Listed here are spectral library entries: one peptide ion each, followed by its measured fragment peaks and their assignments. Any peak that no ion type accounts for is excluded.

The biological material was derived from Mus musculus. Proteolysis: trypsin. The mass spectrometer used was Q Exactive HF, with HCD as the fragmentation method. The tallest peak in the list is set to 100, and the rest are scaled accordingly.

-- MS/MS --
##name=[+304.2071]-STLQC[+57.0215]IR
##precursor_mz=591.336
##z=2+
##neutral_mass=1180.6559
158.092 <26%> (y1-17)
175.119 <100%> (y1)
271.177 <15%> (y2-17)
288.203 <21%> (y2)
305.214 <64%> (intact tag)
392.246 <19%> (b1)
448.234 <16%> (y3)
475.284 <18%> (b2-18)
493.295 <40%> (b2)
606.378 <35%> (b3)
689.378 <13%> (y5)
734.437 <30%> (b4)
790.425 <14%> (y6)
Confidence in the match: 0.99

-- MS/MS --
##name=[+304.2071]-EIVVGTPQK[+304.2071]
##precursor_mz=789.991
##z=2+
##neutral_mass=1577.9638
305.214 <77%> (intact tag)
406.263 <18%> (a1)
434.257 <76%> (b1)
451.320 <100%> (y1)
547.342 <42%> (b2)
646.410 <51%> (b3)
676.432 <60%> (y3)
745.478 <18%> (b4)
802.501 <16%> (b5)
834.500 <15%> (y5)
933.568 <11%> (y6)
Confidence in the match: 0.99

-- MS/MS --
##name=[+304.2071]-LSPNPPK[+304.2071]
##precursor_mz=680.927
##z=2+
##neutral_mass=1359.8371
212.103 <7%> (internal PN)
305.215 <41%> (intact tag)
390.304 <24%> (a1)
418.299 <48%> (b1)
451.320 <64%> (y1)
477.336 <6%> (a2)
487.320 <6%> (b2-18)
505.331 <38%> (b2)
548.373 <41%> (y2)
627.416 <5%> (y3-18)
645.426 <100%> (y3)
688.433 <4%> (a4)
716.427 <28%> (b4)
759.468 <4%> (y4)
856.521 <11%> (y5)
943.554 <5%> (y6)
Confidence in the match: 0.99

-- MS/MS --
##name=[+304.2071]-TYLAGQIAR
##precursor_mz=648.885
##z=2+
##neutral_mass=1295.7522
136.076 <36%> (Y immonium)
158.093 <25%> (y1-17)
175.119 <100%> (y1)
229.130 <14%> (y2-17)
257.125 <15%> (internal AGQ)
305.215 <28%> (intact tag)
342.214 <11%> (y3-17)
370.209 <16%> (internal LAGQ)
406.262 <23%> (b1)
544.322 <14%> (y5)
569.326 <32%> (b2)
598.330 <9%> (y6-17)
615.358 <18%> (y6)
682.410 <55%> (b3)
728.443 <12%> (y7)
753.448 <25%> (b4)
810.468 <18%> (b5)
891.507 <19%> (y8)
938.528 <26%> (b6)
Confidence in the match: 0.99

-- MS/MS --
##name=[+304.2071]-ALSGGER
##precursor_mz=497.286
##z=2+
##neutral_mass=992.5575
157.109 <10%> (y1-18)
158.093 <36%> (y1-17)
175.119 <100%> (y1)
305.215 <37%> (intact tag)
348.257 <7%> (a1)
376.251 <13%> (b1)
489.336 <6%> (b2)
690.412 <8%> (b5)
Confidence in the match: 0.95

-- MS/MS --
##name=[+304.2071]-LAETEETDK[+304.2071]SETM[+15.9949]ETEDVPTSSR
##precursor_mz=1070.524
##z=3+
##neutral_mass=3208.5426
158.093 <4%> (y1-17)
175.119 <16%> (y1)
262.151 <4%> (y2)
305.214 <23%> (intact tag)
390.304 <14%> (a1)
418.299 <31%> (b1)
489.336 <11%> (b2)
530.257 <8%> (y5-17)
547.284 <52%> (y5)
618.378 <15%> (b3)
628.343 <8%> (y6-18)
629.326 <5%> (y6-17)
646.352 <100%> (y6)
719.426 <7%> (b4)
761.380 <13%> (y7)
813.446 <4%> (b9^2)
848.470 <7%> (b5)
856.964 <4%> (b10^2)
977.510 <7%> (b6)
991.470 <8%> (y9)
1120.511 <4%> (y10)
1193.588 <14%> (b8)
1203.549 <8%> (y11-64)
1304.598 <8%> (y12-64)
1520.670 <4%> (y14-64)
Confidence in the match: 0.99